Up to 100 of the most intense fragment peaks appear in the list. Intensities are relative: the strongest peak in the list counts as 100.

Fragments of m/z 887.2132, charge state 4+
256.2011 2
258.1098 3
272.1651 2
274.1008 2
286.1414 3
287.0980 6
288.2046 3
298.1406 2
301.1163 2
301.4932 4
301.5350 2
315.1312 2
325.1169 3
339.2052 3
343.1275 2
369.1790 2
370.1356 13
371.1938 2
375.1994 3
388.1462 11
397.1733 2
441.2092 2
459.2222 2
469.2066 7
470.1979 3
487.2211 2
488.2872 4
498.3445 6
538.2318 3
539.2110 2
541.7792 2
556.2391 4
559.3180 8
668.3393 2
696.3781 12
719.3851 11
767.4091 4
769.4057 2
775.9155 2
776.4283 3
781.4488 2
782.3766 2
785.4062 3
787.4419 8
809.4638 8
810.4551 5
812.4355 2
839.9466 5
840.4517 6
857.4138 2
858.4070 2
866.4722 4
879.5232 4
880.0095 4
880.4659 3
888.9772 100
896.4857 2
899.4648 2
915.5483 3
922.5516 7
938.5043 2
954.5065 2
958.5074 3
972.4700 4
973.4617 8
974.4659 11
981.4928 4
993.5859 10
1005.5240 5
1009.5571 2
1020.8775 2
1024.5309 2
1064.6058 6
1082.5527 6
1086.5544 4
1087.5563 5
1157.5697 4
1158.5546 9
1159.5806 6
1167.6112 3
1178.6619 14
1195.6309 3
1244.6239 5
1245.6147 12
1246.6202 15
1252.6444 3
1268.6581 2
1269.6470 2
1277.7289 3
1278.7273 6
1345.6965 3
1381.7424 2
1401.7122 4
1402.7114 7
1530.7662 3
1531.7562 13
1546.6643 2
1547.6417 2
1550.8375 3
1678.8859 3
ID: [+57.0215]-GGDTVSVPGERVEVVDTIGAGDTVNAALLHALAER
P(correct): 0.70
Also possible: something unlisted (0.30)
Neutral mass: 3544.824 Da
Fragment matches:
- 274.1008: int. GDT
- 287.0980: b3
- 301.1163: int. GAGD
- 370.1356: b4-H2O
- 375.1994: y3
- 388.1462: b4
- 459.2222: a5
- 469.2066: b5-H2O
- 487.2211: b5
- 488.2872: y4
- 556.2391: b6-H2O
- 559.3180: y5
- 668.3393: int. PGERVE
- 696.3781: y6
- 767.4091: y15-NH3 2+
- 775.9155: y15 2+
- 809.4638: y7
- 839.9466: y17 2+
- 840.4517: y17 2+ isotope
- 896.4857: y18 2+
- 922.5516: y8
- 938.5043: y19-NH3 2+
- 958.5074: y28 3+
- 993.5859: y9
- 1064.6058: y10
- 1178.6619: y11
- 1277.7289: y12
- 1550.8375: y15
- 1678.8859: y17

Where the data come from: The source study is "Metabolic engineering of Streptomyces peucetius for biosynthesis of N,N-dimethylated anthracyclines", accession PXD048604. Sample source (organism): Streptomyces peucetius subsp. caesius. The sample was digested using trypsin. Instrument used: Q Exactive HF. Fragmentation used: HCD.